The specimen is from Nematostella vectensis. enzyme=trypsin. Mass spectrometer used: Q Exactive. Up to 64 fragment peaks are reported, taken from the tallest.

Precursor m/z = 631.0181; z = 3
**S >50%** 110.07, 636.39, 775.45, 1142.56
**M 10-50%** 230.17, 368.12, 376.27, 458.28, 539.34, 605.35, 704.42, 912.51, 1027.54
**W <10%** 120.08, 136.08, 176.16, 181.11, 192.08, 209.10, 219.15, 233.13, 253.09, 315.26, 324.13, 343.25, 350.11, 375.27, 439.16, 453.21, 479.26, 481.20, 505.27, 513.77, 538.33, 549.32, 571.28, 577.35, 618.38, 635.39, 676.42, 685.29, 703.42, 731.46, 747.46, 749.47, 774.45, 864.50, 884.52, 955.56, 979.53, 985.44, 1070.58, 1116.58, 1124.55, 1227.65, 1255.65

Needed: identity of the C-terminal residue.
Lysine, i.e. K.

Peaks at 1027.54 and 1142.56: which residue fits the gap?
Gap 115.02: aspartate (D), residue mass 115.03.

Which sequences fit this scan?
(+229.16)-IDFVAHDDIPYK(+229.16)
Confidence: 99%

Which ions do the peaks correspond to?
110.07 immonium H, 120.08 immonium F, 136.08 immonium Y, 181.11 AH-CO internal, 209.10 AH internal, 230.17 whole tag, 253.09 HD internal, 315.26 a1+, 324.13 AHD internal, 343.25 b1+, 368.12 HDD internal, 376.27 y1+, 439.16 AHDD internal, 458.28 b2+, 481.20 HDDI internal, 505.27 b7-H2O++, 539.34 y2+, 577.35 a3+, 605.35 b3+, 618.38 y3-H2O+, 636.39 y3+, 676.42 a4+, 704.42 b4+, 731.46 y4-H2O+, 747.46 a5+, 749.47 y4+, 775.45 b5+, 864.50 y5+, 884.52 a6+, 912.51 b6+, 979.53 y6+, 1027.54 b7+, 1116.58 y7+, 1124.55 b8-H2O+, 1142.56 b8+, 1227.65 a9+, 1255.65 b9+

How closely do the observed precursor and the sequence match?
That is an error of +1.7 ppm, since the calculated m/z is 631.0170.

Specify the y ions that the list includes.
y1, y2, y3, y4, y5, y6 and y7.